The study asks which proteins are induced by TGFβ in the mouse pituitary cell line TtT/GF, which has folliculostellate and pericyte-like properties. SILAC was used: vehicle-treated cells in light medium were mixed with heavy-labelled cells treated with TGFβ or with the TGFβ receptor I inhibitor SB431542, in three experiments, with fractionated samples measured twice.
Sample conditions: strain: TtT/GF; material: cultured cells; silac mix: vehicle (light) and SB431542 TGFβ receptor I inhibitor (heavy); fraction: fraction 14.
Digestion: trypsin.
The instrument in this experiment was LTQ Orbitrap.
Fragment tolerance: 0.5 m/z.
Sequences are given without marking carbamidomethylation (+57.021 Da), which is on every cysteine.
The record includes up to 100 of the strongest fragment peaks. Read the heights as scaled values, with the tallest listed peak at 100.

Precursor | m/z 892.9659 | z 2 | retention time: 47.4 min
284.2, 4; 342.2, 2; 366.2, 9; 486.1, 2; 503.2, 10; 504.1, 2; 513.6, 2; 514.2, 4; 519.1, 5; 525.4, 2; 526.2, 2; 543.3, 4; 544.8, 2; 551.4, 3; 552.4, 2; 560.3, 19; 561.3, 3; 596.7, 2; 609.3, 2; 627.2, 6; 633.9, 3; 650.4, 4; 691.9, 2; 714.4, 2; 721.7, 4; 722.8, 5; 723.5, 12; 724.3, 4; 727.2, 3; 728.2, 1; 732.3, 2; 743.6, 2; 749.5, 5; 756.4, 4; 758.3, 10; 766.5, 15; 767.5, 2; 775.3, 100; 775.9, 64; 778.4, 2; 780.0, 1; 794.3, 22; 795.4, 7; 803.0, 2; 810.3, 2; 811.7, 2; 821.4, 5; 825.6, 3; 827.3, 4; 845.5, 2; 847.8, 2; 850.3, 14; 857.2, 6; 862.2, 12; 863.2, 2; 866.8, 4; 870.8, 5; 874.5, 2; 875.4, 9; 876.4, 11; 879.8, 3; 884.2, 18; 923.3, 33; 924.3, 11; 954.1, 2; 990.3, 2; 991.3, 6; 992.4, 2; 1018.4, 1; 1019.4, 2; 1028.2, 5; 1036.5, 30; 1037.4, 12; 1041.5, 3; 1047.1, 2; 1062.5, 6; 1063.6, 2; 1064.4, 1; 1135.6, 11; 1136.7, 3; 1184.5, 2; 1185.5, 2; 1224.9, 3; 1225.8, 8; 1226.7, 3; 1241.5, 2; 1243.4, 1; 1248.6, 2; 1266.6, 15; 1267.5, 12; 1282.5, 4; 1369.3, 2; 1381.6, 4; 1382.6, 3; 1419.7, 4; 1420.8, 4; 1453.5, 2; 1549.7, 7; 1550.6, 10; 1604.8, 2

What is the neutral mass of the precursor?
M = (m/z − 1.00728) × 2 = 1783.917 Da.

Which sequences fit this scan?
TK[+6.0201]PADMVIEAYGHGQR[+6.0201] (prob. 99%)

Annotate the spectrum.
366.2 y3
486.1 y4-17
503.2 y4
504.1 y4+i
543.3 y5-17
560.3 y5
561.3 y5+i
633.9 y11(2+)
650.4 b6
723.5 y6
724.3 y6+i
732.3 b7-17
749.5 b7
766.5 y14-18(2+)
775.3 y14(2+)
794.3 y7
795.4 y7+i
845.5 b8-17
884.2 p-18(2+)
923.3 y8
924.3 y8+i
991.3 b9
992.4 b9+i
1036.5 y9
1037.4 y9+i
1062.5 b10
1063.6 b10+i
1135.6 y10
1136.7 y10+i
1266.6 y11
1267.5 y11+i
1282.5 b12
1381.6 y12
1382.6 y12+i
1419.7 b13
1420.8 b13+i
1549.7 y14
1604.8 b15

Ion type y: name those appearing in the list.
y3, y4, y5, y6, y7, y8, y9, y10, y11, y12 and y14.